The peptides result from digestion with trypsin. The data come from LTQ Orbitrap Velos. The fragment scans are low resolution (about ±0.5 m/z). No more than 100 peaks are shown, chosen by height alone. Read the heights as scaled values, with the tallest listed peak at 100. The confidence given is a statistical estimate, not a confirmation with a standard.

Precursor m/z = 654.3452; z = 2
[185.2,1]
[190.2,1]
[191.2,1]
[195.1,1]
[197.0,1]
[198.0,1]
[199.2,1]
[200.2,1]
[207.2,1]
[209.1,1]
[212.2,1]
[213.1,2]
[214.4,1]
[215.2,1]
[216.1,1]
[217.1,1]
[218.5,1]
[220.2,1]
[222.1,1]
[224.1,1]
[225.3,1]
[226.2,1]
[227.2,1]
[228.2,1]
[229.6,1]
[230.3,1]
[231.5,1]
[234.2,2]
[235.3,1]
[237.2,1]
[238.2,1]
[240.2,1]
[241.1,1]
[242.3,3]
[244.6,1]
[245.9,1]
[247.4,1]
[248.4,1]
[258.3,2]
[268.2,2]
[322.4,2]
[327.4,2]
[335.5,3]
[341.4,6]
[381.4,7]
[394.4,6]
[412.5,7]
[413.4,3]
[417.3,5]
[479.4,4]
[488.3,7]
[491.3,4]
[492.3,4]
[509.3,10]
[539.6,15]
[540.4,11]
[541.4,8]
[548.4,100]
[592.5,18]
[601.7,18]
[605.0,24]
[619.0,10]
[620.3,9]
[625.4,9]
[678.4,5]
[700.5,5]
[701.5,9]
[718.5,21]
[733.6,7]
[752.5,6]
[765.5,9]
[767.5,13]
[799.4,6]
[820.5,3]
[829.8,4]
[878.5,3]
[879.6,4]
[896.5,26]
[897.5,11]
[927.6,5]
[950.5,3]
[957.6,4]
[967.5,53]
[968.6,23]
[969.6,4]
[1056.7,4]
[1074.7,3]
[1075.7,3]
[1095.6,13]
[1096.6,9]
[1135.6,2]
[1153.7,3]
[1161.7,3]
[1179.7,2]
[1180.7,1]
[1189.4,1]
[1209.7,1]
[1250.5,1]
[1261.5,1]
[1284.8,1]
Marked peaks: y2 at 234.2, y3 at 381.4, y4 at 509.3, y6 at 767.5, y7 at 896.5, y8 at 967.5, y9 at 1095.6, y9^2 at 548.4, y10^2 at 605.0, b3 at 341.4, b4 at 412.5, b5 at 541.4, b7 at 799.4, b8 at 927.6, b9 at 1074.7, b10 at 1161.7, y4-18 at 491.3, y4-17 at 492.3, y7-18 at 878.5, y8-17 at 950.5, y9-18^2 at 539.6, b4-18 at 394.4, b9-18 at 1056.7, y7 M+1 at 897.5, y8 M+1 at 968.6, y9 M+1 at 1096.6
Best hit: VLKAEEEQFSK
Probability correct: 99%
Modifications: none
Elemental formula: C58H94N14O20
Theoretical neutral mass: 1306.6769 Da
Precursor mass error: -0.8 ppm
Intensity explained: 62%
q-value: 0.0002
Neutral mass: 1306.676 Da
Residues the ladder does not order: none